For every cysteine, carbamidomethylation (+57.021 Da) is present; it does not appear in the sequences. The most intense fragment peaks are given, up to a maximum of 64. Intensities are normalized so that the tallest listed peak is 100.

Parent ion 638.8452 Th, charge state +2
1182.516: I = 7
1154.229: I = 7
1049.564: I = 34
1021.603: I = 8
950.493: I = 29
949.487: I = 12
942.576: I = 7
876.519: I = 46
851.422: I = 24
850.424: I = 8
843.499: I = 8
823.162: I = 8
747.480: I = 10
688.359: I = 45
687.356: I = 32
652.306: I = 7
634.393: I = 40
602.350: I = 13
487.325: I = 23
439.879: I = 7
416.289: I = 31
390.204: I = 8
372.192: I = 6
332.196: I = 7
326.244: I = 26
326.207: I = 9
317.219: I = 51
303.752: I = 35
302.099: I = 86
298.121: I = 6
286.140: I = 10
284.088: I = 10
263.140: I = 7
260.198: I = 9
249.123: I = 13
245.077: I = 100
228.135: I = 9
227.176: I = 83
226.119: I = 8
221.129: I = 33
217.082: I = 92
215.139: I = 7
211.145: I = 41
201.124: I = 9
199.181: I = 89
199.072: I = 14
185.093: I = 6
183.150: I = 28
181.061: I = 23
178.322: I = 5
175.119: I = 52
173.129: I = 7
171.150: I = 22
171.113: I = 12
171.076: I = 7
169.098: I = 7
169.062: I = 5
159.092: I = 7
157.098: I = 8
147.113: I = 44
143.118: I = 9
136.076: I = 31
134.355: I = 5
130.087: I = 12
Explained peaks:
y1 +K: 147.113
y2 +I: 260.198
y3 +G: 317.219
y4 +V: 416.289
y5 +A: 487.325
y6 +F: 634.393
y7 +L: 747.480
y8 +E: 876.519
b2 +DE: 245.077
b3 +G: 302.099
y1-NH3: 130.087
b3-H2O: 284.088
a2: 217.082
int. AVG: 228.135
int. EGV: 286.140
int. LFA: 332.196
int. ELF-H2O: 372.192
int. ELF: 390.204
Assignment: DEGVELFAVGIK 99%
Mods: none; Calculated mass: 1275.6711 Da; Precursor error: +3.7 ppm; Backbone bonds with an ion: 10 of 11; Species: Equus caballus
Another precursor seems to contribute: LLVVYPWTQR, charge 2, m/z 637.87; its peaks: y1 175.119, b2 227.176, b3 326.244, y5 687.356, y6 850.424, y7 949.487

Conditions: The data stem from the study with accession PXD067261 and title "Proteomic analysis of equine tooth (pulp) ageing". The sample was prepared from Equus caballus. Label-free proteomics of horse cheek tooth dental pulp to characterise protein changes with ageing and dental disease. Teeth came from mature adult, old healthy and diseased (apical infection) horses, with old healthy teeth as age-matched controls for disease. Proteins were cut into peptides with trypsin. Data were collected on Q Exactive HF.